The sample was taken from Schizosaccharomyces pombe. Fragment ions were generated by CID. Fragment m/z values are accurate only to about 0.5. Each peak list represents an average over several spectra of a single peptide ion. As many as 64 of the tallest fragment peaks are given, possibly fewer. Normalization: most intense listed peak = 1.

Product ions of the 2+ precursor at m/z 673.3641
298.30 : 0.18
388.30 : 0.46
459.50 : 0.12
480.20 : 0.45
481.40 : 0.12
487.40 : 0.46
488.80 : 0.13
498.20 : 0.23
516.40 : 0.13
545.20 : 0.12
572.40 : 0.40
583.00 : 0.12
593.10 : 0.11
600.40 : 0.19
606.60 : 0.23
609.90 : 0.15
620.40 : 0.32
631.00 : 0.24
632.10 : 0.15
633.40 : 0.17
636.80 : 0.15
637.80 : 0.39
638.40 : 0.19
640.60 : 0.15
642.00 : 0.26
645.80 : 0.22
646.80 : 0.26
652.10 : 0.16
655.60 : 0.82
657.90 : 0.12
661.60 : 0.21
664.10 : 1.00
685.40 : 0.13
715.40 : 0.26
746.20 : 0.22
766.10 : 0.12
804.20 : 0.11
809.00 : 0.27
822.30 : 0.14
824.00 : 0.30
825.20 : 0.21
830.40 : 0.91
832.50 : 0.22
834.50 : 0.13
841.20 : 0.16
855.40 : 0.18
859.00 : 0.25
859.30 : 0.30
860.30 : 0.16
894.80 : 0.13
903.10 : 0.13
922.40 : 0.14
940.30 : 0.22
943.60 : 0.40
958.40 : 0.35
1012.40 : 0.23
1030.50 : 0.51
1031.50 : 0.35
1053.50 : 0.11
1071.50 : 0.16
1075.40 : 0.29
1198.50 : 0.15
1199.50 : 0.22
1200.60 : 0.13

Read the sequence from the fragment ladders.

Neutral precursor mass: 1344.714 Da, from m/z 673.3641 at charge 2+.

Here is the y series, read from the C-terminus and starting from water plus a proton (19.018):
y? 388.30: +369.28 = a stretch of undetermined residues
y? 487.40: +99.10 = V
y? 600.40: +113.00 = L/I
y? 715.40: +115.00 = D
y? 830.40: +115.00 = D
y? 943.60: +113.20 = L/I
y? 1030.50: +86.90 = S
MH+ minus the last y ion: 315.22 = a gap, perhaps E + W

The b ions, taken from the N-terminus, build up from a proton (1.007):
b? 516.40: +515.39 = a stretch of undetermined residues
b? 746.20: +229.80 = a gap, perhaps D + D, or E + T, or M + V
b? 859.30: +113.10 = L/I
b? 958.40: +99.10 = V
b? 1071.50: +113.10 = L/I
b? 1199.50: +128.00 = K/Q
How far from the last b ion to MH+ minus water? 128.21 = K/Q

Combined: (315.22 Da)SLDDLVL(K/Q)(K/Q). These steps give only the mass of each gap. Mass does not tell L from I, so L stands for either.

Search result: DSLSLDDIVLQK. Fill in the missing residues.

Gap 315.22 -> DSL (315.143)
Whole peptide: calculated 1344.714 Da, measured 1344.714.

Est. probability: 99%
Assignments: [(664.10, "parent-18^2+"), (830.40, "y7"), (1030.50, "y9"), (487.40, "y4"), (388.30, "y3"), (943.60, "y8"), (572.40, "y10^2+"), (1031.50, "y9 13C"), (958.40, "b9"), (859.30, "b8"), (715.40, "y6"), (498.20, "b5-18"), (1199.50, "b11"), (746.20, "b7"), (600.40, "y5"), (1071.50, "b10"), (860.30, "b8 13C"), (1200.60, "b11 13C"), (516.40, "b5"), (1053.50, "b10-18")]